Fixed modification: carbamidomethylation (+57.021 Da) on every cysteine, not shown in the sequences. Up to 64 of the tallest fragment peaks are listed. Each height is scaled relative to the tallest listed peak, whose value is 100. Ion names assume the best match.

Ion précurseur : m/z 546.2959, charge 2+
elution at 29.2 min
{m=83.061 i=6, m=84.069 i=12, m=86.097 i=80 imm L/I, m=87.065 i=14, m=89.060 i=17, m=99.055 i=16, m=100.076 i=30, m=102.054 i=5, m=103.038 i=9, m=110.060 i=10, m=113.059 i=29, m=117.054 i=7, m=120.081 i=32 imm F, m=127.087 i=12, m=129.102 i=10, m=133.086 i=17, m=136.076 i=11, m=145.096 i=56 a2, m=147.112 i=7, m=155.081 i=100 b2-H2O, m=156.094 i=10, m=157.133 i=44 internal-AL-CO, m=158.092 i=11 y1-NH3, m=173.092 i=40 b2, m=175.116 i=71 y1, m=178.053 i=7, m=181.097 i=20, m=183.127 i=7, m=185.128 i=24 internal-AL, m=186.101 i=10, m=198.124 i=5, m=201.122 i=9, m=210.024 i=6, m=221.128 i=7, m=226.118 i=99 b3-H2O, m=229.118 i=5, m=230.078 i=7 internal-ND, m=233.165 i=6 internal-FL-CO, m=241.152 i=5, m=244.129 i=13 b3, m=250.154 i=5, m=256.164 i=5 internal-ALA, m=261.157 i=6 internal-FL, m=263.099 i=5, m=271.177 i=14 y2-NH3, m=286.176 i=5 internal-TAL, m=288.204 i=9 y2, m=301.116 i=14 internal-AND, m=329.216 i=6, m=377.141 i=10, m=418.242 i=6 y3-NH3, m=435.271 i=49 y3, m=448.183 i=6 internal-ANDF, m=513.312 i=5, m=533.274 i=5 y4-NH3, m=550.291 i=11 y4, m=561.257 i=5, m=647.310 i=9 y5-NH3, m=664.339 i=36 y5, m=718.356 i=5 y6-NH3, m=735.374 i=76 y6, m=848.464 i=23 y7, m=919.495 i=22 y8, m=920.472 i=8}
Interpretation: ATALANDFLR
Reliability: very high
Mods: none
Chemical formula: C48H78N14O15
Error: +0.1 ppm
Intensity explained: 72%
Bond coverage: 8 of 9
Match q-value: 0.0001
Source protein: Palmitoyl thioesterase CPT1C (Cpt1c, Q8BGD5)
Location: 202-211
Measured neutral mass: 1090.577 Da
Order taken from the database: A1-T2

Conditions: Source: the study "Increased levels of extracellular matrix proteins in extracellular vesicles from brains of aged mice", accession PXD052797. Organism(s): Mus musculus. Sample conditions: strain: C57BL/6J; material: brain extracellular vesicles. Proteolysis was carried out with trypsin. The mass spectrometer used for acquisition was Q Exactive HF.